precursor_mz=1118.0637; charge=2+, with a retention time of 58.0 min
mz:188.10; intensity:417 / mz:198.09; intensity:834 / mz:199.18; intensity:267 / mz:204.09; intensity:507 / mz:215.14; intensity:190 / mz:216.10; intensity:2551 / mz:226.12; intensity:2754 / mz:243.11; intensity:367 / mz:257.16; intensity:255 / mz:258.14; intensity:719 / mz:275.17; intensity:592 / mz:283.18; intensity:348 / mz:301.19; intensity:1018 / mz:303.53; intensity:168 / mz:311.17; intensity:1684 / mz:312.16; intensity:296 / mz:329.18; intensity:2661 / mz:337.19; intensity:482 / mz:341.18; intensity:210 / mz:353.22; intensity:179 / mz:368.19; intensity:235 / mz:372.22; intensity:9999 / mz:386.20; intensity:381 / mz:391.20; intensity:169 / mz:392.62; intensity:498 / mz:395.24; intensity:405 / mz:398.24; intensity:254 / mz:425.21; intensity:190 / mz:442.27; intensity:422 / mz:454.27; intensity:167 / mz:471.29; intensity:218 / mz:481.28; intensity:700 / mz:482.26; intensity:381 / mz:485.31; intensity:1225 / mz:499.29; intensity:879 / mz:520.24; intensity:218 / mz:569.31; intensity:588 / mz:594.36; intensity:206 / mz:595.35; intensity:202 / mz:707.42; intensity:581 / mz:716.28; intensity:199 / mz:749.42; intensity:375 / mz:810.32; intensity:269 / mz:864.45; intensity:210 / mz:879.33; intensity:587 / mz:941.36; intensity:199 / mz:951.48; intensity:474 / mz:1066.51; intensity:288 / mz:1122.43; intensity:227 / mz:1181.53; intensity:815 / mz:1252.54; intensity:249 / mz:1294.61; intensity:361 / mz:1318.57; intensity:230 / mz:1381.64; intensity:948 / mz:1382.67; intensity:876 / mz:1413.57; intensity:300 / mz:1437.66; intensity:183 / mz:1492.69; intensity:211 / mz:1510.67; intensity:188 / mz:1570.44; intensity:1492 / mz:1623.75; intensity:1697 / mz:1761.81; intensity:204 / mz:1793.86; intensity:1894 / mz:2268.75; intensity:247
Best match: NTLIGINQSLDDSDTYIPQK, 0.99
Chemical formula: C96H155N25O36 | Theoretical neutral mass: 2234.1067 Da | Mass error: +2.8 ppm | Explained intensity: 77% | Backbone bonds with an ion: 15 of 19 | Precursor neutral mass: 2234.113 Da | Residues whose order the peaks leave open: N1-T2, N7-Q8, T15-Y16, Q19-K20
Annotation:
m/z 275.17: y(2)
m/z 372.22: y(3)
m/z 485.31: y(4)
m/z 749.42: y(6)
m/z 864.45: y(7)
m/z 951.48: y(8)
m/z 1066.51: y(9)
m/z 1181.53: y(10)
m/z 1294.61: y(11)
m/z 1381.64: y(12)
m/z 1623.75: y(14)
m/z 1793.86: y(16)
m/z 216.10: b(2)
m/z 329.18: b(3)
m/z 442.27: b(4)
m/z 499.29: b(5)
m/z 257.16: y(2)-H2O
m/z 258.14: y(2)-NH3
m/z 1492.69: y(13)-NH3
m/z 198.09: b(2)-H2O
m/z 311.17: b(3)-H2O
m/z 312.16: b(3)-NH3
m/z 481.28: b(5)-H2O
m/z 482.26: b(5)-NH3
m/z 594.36: b(6)-H2O
m/z 595.35: b(6)-NH3
m/z 188.10: a(2)
m/z 301.19: a(3)
m/z 471.29: a(5)
m/z 215.14: int. TL
m/z 226.12: int. PQ
m/z 243.11: int. NQ
m/z 398.24: int. IGIN

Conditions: The biological material was derived from Schistosoma mansoni. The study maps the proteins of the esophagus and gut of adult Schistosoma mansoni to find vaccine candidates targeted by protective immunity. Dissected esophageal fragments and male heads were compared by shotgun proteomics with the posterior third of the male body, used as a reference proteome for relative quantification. Conditions of this sample: material: esophageal fragment; time: adult, 45 days after mouse infection. Digestion enzyme: trypsin.